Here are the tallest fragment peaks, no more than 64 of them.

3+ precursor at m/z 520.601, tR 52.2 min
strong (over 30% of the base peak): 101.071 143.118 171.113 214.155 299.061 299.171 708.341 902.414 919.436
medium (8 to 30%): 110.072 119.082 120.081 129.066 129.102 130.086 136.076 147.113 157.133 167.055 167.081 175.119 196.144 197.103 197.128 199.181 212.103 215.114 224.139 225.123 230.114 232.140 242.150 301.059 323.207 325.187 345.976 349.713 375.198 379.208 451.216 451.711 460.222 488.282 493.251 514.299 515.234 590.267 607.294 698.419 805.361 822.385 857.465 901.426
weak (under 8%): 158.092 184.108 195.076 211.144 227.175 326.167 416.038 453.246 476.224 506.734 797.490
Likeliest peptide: GLQLTQPNTNNFGR
ID confidence: 0.99
Alternatives: -
Modifications: none
Chemical formula: C66H106N22O22
Calculated monoisotopic mass: 1558.7852 Da
Cleavages seen: 10 of 13
Protein's organism: Drosophila melanogaster
Assignments: 101.071 (Imm-Q), 120.081 (Imm-F), 143.118 (a2+), 158.092 (y1-NH3+), 171.113 (b2+), 175.119 (y1+), 184.108 (internal PN-CO), 212.103 (internal PN), 214.155 (internal LQ-CO), 215.114 (y2-NH3+), 230.114 (internal TQ), 232.140 (y2+), 242.150 (internal LQ), 299.171 (b3+), 379.208 (y3+), 451.216 (y8-H2O++), 451.711 (y8-NH3++), 460.222 (y8++), 476.224 (y4-NH3+), 493.251 (y4+), 590.267 (y5-NH3+), 607.294 (y5+), 708.341 (y6+), 805.361 (y7-NH3+), 822.385 (y7+), 901.426 (y8-H2O+), 902.414 (y8-NH3+), 919.436 (y8+)

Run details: Species sampled: Drosophila melanogaster. Protein digestion was performed with trypsin. Fragmentation: HCD; instrument: Q Exactive.